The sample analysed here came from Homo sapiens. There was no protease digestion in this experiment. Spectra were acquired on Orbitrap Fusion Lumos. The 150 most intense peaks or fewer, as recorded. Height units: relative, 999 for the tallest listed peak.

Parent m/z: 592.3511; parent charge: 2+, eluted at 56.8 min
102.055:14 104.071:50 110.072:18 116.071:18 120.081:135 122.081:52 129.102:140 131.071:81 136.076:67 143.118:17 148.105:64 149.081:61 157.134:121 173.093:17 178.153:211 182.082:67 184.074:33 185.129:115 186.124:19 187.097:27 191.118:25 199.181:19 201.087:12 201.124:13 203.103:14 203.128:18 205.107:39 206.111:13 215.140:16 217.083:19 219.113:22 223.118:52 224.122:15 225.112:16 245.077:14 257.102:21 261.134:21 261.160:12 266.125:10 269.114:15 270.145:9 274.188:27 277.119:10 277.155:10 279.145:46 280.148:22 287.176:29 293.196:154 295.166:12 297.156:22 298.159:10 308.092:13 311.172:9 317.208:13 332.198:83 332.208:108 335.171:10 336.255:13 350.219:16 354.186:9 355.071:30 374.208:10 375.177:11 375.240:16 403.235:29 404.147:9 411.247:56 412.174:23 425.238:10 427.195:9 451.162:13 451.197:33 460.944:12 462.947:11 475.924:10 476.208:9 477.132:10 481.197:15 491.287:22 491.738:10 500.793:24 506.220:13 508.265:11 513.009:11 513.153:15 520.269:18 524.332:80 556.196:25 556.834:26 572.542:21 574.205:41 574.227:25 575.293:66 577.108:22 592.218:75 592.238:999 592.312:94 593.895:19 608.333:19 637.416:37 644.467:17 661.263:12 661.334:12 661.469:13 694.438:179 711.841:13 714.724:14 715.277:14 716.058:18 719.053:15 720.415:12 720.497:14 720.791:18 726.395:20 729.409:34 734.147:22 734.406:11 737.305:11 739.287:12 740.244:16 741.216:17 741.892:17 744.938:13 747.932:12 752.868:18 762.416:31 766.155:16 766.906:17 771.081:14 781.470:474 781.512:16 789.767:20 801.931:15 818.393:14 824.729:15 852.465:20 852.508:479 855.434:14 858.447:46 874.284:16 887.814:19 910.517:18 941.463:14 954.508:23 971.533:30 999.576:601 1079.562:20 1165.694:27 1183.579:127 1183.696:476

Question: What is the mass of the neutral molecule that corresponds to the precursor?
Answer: 1182.688 Da, where the mass equals 2 times (m/z − 1.00728).

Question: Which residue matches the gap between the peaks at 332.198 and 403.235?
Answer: gap=71.037; residue=alanine (A); residue mass=71.037

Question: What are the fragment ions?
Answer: y2 at 274.188 | y3 at 411.247 | y4 at 524.332 | y5 at 637.416 | y6 at 694.438 | y7 at 781.470 | y8 at 852.508 | y9 at 999.576 | y10++ at 556.834 | b2 at 185.129 | b3 at 332.198 | b4 at 403.235 | b9 at 910.517 | y9-H2O++ at 491.287 | a2 at 157.134 | a4 at 375.240 | prec at 1183.696 | FA-CO internal at 191.118 | FA internal at 219.113 | LF internal at 261.160 | immonium H at 110.072 | immonium F at 120.081

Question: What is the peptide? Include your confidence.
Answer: ALFASGLIHRV
Probability correct: 0.99

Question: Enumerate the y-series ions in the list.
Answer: y2, y3, y4, y5, y6, y7, y8, y9 and y10.

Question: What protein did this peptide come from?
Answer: Dolichyl-diphosphooligosaccharide--protein glycosyltransferase subunit KCP2 (KRTCAP2, Q8N6L1), residues 82 to 92.

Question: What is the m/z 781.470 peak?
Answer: The annotation at m/z 781.470 is y7, which stands for the last 7 residues (SGLIHRV), charge 1+.